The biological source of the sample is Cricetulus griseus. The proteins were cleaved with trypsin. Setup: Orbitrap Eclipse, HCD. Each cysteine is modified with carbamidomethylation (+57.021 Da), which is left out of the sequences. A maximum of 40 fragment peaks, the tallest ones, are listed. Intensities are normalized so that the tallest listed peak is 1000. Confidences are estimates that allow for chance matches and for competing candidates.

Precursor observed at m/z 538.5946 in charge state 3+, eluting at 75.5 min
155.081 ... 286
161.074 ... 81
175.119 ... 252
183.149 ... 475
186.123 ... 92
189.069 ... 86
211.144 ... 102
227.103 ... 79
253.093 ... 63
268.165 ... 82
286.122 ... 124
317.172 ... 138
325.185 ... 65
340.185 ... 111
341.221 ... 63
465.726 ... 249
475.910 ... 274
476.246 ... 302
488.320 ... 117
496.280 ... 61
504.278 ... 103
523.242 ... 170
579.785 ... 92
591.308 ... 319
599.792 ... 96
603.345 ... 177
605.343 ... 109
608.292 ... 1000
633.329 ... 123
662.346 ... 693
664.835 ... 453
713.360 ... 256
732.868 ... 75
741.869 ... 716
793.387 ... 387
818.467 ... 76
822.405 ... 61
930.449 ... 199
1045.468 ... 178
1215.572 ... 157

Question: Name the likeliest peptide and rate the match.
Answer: MGPIGLDHMASSIER (probable, 85%); MGPLGLDHMASSIER (unlikely, 15%)
The I/L forms fit the peaks equally well.

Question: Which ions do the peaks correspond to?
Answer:
* 155.08 = GP internal
* 161.07 = a2
* 175.12 = y1
* 183.15 = PI-CO internal
* 189.07 = b2
* 211.14 = PI internal
* 253.09 = DH internal
* 268.17 = GPI internal
* 286.12 = b3
* 325.19 = GPIG internal
* 465.73 = y8 2+
* 475.91 = y13 3+
* 476.25 = y13 3+ M+1
* 504.28 = y4
* 523.24 = y9 2+
* 579.79 = y10 2+
* 591.31 = y5
* 608.29 = y11 2+
* 662.35 = y6
* 664.84 = y12 2+
* 713.36 = y13 2+
* 732.87 = y14-H2O 2+
* 741.87 = y14 2+
* 793.39 = y7
* 930.45 = y8
* 1045.47 = y9
* 1215.57 = y11